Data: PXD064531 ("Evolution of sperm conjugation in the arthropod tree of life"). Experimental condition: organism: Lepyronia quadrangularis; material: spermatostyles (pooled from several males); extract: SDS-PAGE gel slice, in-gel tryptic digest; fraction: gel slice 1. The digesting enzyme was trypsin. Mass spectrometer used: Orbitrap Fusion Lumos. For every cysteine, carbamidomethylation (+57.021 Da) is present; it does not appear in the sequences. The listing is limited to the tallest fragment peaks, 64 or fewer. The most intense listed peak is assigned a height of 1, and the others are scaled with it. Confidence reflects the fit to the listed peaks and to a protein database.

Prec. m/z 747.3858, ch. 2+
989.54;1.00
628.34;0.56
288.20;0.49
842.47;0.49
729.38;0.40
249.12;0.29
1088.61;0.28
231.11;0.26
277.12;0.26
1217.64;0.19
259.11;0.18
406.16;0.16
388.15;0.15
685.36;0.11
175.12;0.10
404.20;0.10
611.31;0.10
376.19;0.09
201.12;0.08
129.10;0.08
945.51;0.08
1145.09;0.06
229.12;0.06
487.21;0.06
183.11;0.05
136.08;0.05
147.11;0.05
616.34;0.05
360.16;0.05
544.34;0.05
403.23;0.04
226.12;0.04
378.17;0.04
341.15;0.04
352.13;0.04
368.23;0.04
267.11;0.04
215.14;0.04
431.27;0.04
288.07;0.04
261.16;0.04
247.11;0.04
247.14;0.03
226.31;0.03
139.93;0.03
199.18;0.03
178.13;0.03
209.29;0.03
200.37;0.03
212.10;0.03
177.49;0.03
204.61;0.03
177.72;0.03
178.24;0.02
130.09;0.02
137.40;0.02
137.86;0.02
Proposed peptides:
1. EFEVFLTPQDIR - near certain, 99%
Modified residues: none | Elemental formula: C69H104N16O21 | Calculated mass: 1492.7562 Da | Precursor error: +0.6 ppm | Matched intensity: 76% | Measured neutral mass: 1492.757 Da | Order not fixed by the main ion series: E1-F2, P8-Q9
Peak labels:
- 175.12: y1
- 288.20: y2
- 403.23: y3
- 628.34: y5
- 729.38: y6
- 842.47: y7
- 989.54: y8
- 1088.61: y9
- 1217.64: y10
- 277.12: b2
- 406.16: b3
- 611.31: y5-17
- 259.11: b2-18
- 388.15: b3-18
- 487.21: b4-18
- 249.12: a2
- 378.17: a3
- 201.12: int. EV-28
- 215.14: int. LT
- 226.12: int. PQ
- 229.12: int. EV
- 261.16: int. FL
- 341.15: int. PQD
- 376.19: int. FEV